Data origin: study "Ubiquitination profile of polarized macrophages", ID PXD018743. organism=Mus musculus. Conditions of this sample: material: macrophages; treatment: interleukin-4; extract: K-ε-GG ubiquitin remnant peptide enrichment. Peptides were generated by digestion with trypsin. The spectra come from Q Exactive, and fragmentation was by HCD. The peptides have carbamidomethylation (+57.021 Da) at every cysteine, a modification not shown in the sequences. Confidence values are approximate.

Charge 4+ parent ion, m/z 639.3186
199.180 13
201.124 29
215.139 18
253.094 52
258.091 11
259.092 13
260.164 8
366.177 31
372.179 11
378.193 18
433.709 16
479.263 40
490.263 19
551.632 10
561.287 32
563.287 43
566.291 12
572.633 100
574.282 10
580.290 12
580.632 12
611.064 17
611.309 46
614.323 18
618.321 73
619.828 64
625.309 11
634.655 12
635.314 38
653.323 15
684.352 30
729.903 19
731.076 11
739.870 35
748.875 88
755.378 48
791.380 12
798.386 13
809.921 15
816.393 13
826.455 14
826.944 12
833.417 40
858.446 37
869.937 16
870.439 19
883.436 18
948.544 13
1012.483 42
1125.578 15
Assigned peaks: [(490.26, "y4"), (618.32, "y5"), (755.38, "y6"), (378.19, "y6 2+"), (883.44, "y7"), (1012.48, "y8"), (1125.58, "y9"), (563.29, "y9 2+"), (619.83, "y10 2+"), (684.35, "y11 2+"), (748.88, "y12 2+"), (869.94, "y13 2+"), (580.29, "y13 3+"), (634.66, "y14 3+"), (253.09, "b2"), (366.18, "b3"), (479.26, "b4"), (566.29, "b5"), (653.32, "b6"), (816.39, "b7"), (433.71, "y7-NH3 2+"), (611.31, "y10-NH3 2+"), (739.87, "y12-H2O 2+"), (635.31, "b6-H2O"), (798.39, "b7-H2O"), (201.12, "internal LS"), (259.09, "internal EE"), (372.18, "internal EEL"), (870.44, "y13 2+ M+1")]
Proposed peptide: HDLLSSYK[GG]EELLEQHQESVR
Confidence: 0.99
Chemical formula: C109H172N32O39; Precursor mass error: -0.3 ppm; Source protein: URB2 ribosome biogenesis 2 homolog (S. cerevisiae) (Urb2, E9Q7L1); Taxon: Mus musculus; Order not shown by the fragments: H1-D2, E17-R20